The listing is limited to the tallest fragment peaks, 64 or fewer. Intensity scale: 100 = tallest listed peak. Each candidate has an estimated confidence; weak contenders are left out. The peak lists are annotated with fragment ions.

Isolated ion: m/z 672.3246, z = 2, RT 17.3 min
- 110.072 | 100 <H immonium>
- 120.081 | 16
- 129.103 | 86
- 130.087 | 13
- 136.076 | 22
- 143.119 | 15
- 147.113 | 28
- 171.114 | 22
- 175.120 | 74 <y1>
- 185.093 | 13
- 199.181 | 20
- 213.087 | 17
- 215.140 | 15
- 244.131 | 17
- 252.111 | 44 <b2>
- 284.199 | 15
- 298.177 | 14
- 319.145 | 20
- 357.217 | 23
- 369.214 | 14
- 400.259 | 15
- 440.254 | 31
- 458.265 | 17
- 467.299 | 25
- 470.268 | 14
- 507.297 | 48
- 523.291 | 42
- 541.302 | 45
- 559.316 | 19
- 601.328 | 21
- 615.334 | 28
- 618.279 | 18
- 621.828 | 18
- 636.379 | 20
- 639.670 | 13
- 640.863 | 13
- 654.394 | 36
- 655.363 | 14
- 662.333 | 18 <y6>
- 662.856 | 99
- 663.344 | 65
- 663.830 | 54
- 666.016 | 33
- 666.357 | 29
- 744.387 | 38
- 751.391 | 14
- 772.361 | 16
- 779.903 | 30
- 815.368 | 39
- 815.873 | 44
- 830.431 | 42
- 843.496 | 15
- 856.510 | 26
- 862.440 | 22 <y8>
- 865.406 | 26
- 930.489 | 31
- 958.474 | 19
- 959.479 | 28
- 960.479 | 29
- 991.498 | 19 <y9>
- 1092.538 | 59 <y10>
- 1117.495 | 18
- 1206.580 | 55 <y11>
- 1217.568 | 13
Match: HNTESLGMAIDR
Probability: 0.99
Chemical formula: C54H90N18O20S
Explained intensity: 20%
Cleavages seen: 6 of 11
Taxon: Nitratidesulfovibrio vulgaris
Residues the ladder does not order: S5-L6, G7-D11

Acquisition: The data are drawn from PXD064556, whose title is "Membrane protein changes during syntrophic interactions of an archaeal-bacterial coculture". Species in the dataset: Nitratidesulfovibrio vulgaris str. Hildenborough and Methanococcus maripaludis S2. Recorded for this sample: material: whole cells; medium: CCMA medium, anaerobic, 37 °C; time: stationary phase. The protein sample was treated with trypsin for digestion. How were the spectra acquired? On Orbitrap Exploris 480, using HCD.